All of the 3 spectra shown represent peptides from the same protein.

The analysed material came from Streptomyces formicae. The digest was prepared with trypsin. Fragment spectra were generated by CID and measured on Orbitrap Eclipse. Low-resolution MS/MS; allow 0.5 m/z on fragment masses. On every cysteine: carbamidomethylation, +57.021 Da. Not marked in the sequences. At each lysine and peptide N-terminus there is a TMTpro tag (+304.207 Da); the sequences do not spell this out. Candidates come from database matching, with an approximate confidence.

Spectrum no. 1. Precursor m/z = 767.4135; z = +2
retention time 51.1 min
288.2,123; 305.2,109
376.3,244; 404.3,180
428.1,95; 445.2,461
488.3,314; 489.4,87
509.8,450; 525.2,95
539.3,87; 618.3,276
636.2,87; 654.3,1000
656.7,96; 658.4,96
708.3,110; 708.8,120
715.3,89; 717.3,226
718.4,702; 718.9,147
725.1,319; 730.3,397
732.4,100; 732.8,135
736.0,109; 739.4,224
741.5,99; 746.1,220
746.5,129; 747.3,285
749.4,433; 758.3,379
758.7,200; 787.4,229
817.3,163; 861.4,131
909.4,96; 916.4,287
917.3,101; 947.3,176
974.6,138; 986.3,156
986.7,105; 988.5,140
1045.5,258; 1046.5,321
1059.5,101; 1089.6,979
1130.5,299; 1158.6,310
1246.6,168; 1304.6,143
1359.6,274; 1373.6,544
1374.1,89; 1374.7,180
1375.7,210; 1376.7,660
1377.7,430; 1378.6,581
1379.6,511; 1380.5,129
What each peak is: [(445.2, "y4"), (730.3, "y7 +GLD"), (787.4, "y8 +G"), (916.4, "y9 +E"), (1045.5, "y10 +E"), (1158.6, "y11 +I"), (376.3, "b1 +A"), (618.3, "b3 +IE"), (747.3, "b4 +E"), (861.4, "b6 +GG"), (974.6, "b7 +L"), (1089.6, "b8 +D"), (1359.6, "b11 +QAA"), (758.3, "precursor-18(2+)"), (917.3, "y9 M+1")]
Peptide matches:
#1 AIEEGGLDQAAR - firm

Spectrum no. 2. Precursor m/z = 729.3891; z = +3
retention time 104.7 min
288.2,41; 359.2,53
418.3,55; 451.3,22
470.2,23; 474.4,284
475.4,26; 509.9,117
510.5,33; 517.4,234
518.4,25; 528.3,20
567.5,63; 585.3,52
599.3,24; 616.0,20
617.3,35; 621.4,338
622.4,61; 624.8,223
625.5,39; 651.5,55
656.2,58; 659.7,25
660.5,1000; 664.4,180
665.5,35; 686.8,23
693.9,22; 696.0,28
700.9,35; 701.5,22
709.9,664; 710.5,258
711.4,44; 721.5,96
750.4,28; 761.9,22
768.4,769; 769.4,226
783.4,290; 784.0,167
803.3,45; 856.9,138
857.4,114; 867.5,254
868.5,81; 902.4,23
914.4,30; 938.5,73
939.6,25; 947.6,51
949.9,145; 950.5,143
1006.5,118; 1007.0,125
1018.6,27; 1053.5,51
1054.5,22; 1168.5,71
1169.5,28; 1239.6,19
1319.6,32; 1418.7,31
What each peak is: [(288.2, "y2 +LR"), (359.2, "y3 +A"), (474.4, "y4 +D"), (621.4, "y5 +F"), (768.4, "y6 +F"), (867.5, "y7 +V"), (938.5, "y8 +A"), (1053.5, "y9 +D"), (1168.5, "y10 +D"), (1239.6, "y11 +A"), (761.9, "y14(2+) +GPE"), (418.3, "b1 +L"), (517.4, "b2 +V"), (664.4, "b3 +F"), (721.5, "b4 +G"), (947.6, "b6 +PE"), (1018.6, "b7 +A"), (509.9, "b7(2+)"), (567.5, "b8(2+) +D"), (624.8, "b9(2+) +D"), (1319.6, "b10 +A"), (660.5, "b10(2+)"), (1418.7, "b11 +V"), (709.9, "b11(2+)"), (783.4, "b12(2+) +F"), (856.9, "b13(2+) +F"), (914.4, "b14(2+) +D"), (949.9, "b15(2+) +A"), (1007.0, "b16(2+) +L"), (750.4, "y6-18"), (651.5, "b10-18(2+)"), (700.9, "b11-18(2+)"), (475.4, "y4 M+1"), (518.4, "b2 M+1"), (622.4, "y5 M+1"), (665.5, "b3 M+1"), (769.4, "y6 M+1"), (868.5, "y7 M+1"), (939.6, "y8 M+1"), (1054.5, "y9 M+1"), (1169.5, "y10 M+1")]
Peptide matches:
#1 LVFGPEADDAVFFDALR - firm

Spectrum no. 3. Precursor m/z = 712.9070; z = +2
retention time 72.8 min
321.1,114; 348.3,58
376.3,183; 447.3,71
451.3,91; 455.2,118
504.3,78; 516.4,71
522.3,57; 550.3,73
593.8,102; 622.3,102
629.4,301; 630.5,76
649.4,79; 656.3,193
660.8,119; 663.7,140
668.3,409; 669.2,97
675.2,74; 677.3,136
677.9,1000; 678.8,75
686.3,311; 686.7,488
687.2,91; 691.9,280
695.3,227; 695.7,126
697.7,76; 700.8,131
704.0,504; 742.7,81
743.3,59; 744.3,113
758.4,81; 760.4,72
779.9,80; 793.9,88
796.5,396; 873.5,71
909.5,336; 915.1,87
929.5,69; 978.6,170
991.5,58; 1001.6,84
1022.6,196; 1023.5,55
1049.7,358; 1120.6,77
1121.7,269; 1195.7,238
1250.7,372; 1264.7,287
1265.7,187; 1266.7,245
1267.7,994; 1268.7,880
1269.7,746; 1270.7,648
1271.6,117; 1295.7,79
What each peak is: [(516.4, "y4"), (629.4, "y5 +L"), (758.4, "y6 +E"), (978.6, "y8 +GY"), (1049.7, "y9 +A"), (376.3, "b1 +A"), (447.3, "b2 +A"), (504.3, "b3 +G"), (796.5, "b5 +YE"), (909.5, "b6 +L"), (1022.6, "b7 +L"), (1121.7, "b8 +V"), (1250.7, "b9 +E"), (649.4, "b4-18"), (348.3, "a1"), (704.0, "precursor-18(2+)"), (630.5, "y5 M+1"), (1023.5, "b7 M+1")]
Peptide matches:
#1 AAGYELLVER - firm

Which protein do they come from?
N-acetyltransferase domain-containing protein (KY5_8120c, A0A291QNG0).

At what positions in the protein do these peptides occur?
AAGYELLVER (120-129), LVFGPEADDAVFFDALR (147-163), AIEEGGLDQAAR (177-188).

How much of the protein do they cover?
The sequence coverage is 39 of 303 residues, equal to 13%.